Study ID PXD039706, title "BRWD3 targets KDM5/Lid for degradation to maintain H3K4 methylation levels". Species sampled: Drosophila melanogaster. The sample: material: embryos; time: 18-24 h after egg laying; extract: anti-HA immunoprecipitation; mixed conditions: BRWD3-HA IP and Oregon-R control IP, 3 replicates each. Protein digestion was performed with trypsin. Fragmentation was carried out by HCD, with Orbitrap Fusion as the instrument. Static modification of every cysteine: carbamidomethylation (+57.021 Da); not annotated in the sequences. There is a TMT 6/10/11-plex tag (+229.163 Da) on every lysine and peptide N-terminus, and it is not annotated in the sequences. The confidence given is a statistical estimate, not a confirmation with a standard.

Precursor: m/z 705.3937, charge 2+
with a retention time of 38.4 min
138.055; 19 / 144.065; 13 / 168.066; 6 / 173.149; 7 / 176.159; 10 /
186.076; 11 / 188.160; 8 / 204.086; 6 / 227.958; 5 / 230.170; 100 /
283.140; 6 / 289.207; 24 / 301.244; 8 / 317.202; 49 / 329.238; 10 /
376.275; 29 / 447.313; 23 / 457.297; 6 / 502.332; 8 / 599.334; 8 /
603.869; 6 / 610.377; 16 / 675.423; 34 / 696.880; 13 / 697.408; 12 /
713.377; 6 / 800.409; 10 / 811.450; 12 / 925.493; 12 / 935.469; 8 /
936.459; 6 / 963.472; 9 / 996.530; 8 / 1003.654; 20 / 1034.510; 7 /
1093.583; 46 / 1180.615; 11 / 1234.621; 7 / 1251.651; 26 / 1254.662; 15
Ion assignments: 376.28 y1; 447.31 y2; 610.38 y3; 697.41 y4; 811.45 y5; 925.49 y6; 996.53 y7; 1093.58 y8; 317.20 b1; 599.33 b4; 713.38 b5; 800.41 b6; 963.47 b7; 1034.51 b8; 289.21 a1; 457.30 a3; 696.88 p-NH3(2+); 283.14 int(PAN); 230.17 cleaved tag
ID: SPANNSYAK (confidence 0.99)
PTMs: only the fixed ones | Mass error: +0.9 ppm | Cleavages seen: 8 of 8 | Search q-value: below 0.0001 | Protein match: Syndecan (Sdc, P49415) | Organism: Drosophila melanogaster | Residues whose order the peaks leave open: none